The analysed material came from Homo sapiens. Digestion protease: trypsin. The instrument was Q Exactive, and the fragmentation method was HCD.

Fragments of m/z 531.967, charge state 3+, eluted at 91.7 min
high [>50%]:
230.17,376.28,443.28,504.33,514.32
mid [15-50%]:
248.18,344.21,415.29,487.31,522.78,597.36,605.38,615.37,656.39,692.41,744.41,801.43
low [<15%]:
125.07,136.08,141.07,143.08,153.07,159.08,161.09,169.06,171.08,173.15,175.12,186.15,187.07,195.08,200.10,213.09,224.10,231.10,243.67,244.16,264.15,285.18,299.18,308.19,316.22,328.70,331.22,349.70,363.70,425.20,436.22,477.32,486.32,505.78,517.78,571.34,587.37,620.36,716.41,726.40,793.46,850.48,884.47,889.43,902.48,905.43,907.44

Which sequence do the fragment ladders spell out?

Precursor m/z 531.967 at 3+ works out to 1592.879 Da neutral mass.

y ions in order from the C-terminus, measured from water plus a proton (19.018):
y1 376.28: +357.26 = K(+229.16)
y2 504.33: +128.05 = Q
y3 605.38: +101.05 = T
y4 692.41: +87.03 = S
y5 793.46: +101.05 = T
y6 850.48: +57.02 = G
What remains between the final y ion and the whole peptide (MH+)? 743.41 = residues not identified by this step

b ladder from the N-terminus, baseline proton = 1.007:
b1 344.21: +343.20 = N with the terminal +229.16
b2 443.28: +99.07 = V
b3 514.32: +71.04 = A
b4 615.37: +101.05 = T
b5 744.41: +129.04 = E
b6 801.43: +57.02 = G
b7 902.48: +101.05 = T

The spectrum matches (+229.16)-NVATEGTSTQK(+229.16), whose calculated mass is 1592.878 Da.

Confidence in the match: 0.99
Marked peaks: 141.07 int GT-18 | 159.08 int GT | 169.06 int EG-18 | 187.07 int EG | 213.09 int TE-18 | 230.17 cleaved tag | 231.10 int TE | 244.16 y2-17^2 | 316.22 a1 | 344.21 b1 | 376.28 y1 | 415.29 a2 | 443.28 b2 | 486.32 a3 | 487.31 y2-17 | 504.33 y2 | 514.32 b3 | 587.37 y3-18 | 597.36 b4-18 | 605.38 y3 | 615.37 b4 | 692.41 y4 | 716.41 a5 | 726.40 b5-18 | 744.41 b5 | 793.46 y5 | 801.43 b6 | 850.48 y6 | 884.47 b7-18 | 902.48 b7